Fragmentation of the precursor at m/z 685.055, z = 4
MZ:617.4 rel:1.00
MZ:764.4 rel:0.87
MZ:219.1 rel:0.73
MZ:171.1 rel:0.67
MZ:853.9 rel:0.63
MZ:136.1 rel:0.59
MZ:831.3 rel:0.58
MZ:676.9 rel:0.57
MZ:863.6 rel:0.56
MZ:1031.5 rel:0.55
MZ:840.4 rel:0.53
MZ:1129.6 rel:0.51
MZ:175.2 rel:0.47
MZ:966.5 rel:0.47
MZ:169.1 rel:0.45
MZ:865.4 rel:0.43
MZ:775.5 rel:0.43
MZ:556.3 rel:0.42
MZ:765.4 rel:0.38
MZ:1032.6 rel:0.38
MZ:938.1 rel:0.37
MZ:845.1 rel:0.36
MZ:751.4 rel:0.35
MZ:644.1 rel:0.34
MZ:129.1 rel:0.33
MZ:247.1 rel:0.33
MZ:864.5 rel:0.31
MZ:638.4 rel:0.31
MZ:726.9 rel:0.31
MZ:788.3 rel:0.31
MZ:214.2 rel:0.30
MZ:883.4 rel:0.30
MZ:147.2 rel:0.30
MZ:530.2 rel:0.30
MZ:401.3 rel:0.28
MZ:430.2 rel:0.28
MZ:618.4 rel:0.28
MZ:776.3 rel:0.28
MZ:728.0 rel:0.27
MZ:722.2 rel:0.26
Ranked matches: no confident match
Precursor neutral mass: 2736.191 Da

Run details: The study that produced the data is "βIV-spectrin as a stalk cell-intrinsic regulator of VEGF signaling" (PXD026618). The sample analysed here came from Mus musculus. Experimental condition: material: endothelial cells. Spectra were acquired on Orbitrap Fusion Lumos. MS2 resolution: low (0.5 m/z tolerance).